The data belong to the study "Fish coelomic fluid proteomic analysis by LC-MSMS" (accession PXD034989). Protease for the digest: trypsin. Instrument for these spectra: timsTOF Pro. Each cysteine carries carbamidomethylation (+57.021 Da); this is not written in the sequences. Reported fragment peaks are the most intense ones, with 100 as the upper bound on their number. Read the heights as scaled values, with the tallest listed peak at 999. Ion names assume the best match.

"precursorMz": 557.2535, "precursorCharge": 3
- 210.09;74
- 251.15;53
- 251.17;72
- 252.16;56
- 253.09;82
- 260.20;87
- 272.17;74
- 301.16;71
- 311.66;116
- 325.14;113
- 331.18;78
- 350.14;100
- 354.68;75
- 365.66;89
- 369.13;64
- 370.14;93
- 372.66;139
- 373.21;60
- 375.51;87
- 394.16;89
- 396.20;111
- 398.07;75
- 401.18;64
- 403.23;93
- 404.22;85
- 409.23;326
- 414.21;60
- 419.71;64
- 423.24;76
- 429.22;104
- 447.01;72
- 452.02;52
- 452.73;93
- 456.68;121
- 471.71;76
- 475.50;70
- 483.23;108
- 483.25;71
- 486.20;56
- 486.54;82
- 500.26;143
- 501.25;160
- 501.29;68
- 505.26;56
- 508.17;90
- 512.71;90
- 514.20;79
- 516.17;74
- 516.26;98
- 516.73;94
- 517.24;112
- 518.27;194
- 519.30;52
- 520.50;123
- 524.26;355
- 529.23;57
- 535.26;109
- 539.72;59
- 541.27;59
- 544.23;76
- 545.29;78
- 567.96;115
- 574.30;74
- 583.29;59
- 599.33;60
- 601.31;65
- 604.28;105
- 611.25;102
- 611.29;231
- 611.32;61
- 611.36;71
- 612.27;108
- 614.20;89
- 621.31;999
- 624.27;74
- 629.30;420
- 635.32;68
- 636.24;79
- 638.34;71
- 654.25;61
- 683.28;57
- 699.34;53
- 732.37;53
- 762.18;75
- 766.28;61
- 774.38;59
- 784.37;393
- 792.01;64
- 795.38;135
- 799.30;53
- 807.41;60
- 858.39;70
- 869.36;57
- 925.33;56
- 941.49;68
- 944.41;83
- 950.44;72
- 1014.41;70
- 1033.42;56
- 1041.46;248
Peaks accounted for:
y2 +PR 272.17
y3 +H 409.23
y4 +D 524.26
y5 +P 621.31
y6 +Y 784.37
y7 +C 944.41
y8 +P 1041.46
b2 +HI 251.15
b3 +Y 414.21
b4 +S 501.25
b5 +Q 629.30
y5-NH3 604.28
y8-NH3++ 512.71
b3-H2O 396.20
b4-H2O 483.23
b5-H2O 611.29
b5-NH3 612.27
b6-H2O++ 354.68
b7-NH3 869.36
a5 601.31
Top candidate: HIYSQPCYPDHPR
Probability correct: 99%
PTMs: only the fixed ones
Monoisotopic mass: 1668.7467 Da
Error: -4.8 ppm
Share of listed intensity explained: 39%
Observed mass: 1668.739 Da
Residues whose order the peaks leave open: H1-I2, P12-R13